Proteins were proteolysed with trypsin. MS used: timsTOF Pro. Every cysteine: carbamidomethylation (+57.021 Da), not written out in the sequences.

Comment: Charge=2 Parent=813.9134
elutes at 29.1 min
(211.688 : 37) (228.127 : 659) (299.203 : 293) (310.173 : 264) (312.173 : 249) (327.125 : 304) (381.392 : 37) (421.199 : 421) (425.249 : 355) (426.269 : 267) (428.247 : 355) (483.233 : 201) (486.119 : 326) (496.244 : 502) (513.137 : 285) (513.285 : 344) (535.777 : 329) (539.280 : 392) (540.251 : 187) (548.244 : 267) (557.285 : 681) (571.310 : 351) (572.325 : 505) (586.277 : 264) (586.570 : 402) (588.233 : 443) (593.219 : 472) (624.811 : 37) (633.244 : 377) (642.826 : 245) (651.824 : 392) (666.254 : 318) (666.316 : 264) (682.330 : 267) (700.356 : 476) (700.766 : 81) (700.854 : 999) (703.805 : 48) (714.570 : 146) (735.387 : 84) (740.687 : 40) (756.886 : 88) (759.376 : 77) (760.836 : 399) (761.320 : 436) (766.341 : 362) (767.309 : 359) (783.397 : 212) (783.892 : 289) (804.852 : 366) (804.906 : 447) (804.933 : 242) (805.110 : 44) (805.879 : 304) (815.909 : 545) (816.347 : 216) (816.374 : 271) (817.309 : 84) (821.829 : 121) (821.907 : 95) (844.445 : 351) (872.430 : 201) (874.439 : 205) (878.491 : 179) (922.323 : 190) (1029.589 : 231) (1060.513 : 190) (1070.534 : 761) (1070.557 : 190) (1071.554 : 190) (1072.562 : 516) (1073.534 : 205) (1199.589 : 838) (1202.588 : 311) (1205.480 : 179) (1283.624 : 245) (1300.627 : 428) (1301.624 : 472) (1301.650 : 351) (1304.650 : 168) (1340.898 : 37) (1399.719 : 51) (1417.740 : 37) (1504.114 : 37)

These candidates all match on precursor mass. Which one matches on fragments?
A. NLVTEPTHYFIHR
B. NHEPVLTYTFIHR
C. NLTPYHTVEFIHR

Choose A, NLVTEPTHYFIHR.

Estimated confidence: 99%
Peak identities:
y2: 312.173
y4: 572.325
y5: 735.387
y6: 872.430
y8: 1070.557
y8^2: 535.777
y9: 1199.589
y10: 1300.627
y11: 1399.719
y11^2: 700.356
y12^2: 756.886
b4: 428.247
b5: 557.285
b10: 1202.588
y10-NH3: 1283.624
b3-NH3: 310.173
b5-H2O: 539.280
b8-H2O: 874.439
a3: 299.203
prec-H2O^2: 804.906
int(PTHYFI): 759.376
y8 M+1: 1071.554
y10 M+1: 1301.624